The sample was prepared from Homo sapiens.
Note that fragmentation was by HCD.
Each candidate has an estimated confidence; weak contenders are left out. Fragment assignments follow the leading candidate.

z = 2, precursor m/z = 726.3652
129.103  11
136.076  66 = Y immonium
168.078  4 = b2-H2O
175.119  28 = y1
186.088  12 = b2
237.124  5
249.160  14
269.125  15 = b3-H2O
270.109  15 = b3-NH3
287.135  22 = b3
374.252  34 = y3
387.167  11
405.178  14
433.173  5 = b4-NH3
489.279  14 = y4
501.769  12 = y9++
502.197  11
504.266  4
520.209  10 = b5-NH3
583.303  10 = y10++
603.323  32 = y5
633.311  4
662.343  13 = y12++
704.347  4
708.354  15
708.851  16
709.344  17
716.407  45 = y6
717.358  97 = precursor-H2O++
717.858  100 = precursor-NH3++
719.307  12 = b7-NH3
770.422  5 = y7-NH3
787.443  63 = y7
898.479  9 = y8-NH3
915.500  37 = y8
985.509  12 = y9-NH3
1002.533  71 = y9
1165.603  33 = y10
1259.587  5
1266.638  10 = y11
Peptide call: QGTYSQALNDAKR (high, 99%)
Molecular formula: C60H98N20O22; Error: -0.4 ppm; Intensity explained: 86%; From protein: FAS-associated factor 2 (FAF2, Q96CS3); Taxon: Homo sapiens